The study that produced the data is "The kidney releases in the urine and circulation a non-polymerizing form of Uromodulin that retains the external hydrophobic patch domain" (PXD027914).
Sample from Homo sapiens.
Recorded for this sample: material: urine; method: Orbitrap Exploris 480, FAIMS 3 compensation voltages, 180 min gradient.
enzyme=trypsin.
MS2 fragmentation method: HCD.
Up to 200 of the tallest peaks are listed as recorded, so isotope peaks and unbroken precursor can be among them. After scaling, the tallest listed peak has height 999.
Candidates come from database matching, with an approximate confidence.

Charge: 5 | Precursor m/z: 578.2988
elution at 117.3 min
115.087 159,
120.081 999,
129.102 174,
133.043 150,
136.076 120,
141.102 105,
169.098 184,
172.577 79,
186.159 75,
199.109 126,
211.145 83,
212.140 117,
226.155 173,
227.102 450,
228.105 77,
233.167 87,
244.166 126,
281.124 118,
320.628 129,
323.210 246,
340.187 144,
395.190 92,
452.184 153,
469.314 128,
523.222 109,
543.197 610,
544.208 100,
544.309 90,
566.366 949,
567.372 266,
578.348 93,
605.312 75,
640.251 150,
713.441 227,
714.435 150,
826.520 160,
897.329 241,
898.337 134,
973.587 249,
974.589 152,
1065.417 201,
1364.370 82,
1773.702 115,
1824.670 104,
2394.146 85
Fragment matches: y2 = 244.17, y4 = 469.31, y5 = 566.37, y6 = 713.44, y7 = 826.52, y8 = 973.59, b4 = 543.20, b5 = 640.25, b5 2+ = 320.63, b7 = 897.33, b9 = 1065.42, y1-H2O = 129.10, y2-H2O = 226.16, internal PA-CO = 141.10, internal PA = 169.10, internal PE-CO = 199.11, internal PE = 227.10, internal PPK = 323.21, internal PEL = 340.19, internal PAPE = 395.19, internal PSVFL = 544.31, Imm-F = 120.08, Imm-C(cam) = 133.04, internal PE isotope = 228.11, y5 isotope = 567.37, b7 isotope = 898.34, y8 isotope = 974.59
Ranking:
1. [Carbamyl]-THTC[Carbamidomethyl]PPC[Carbamidomethyl]PAPELLGGPSVFLFPPKPK [0.40]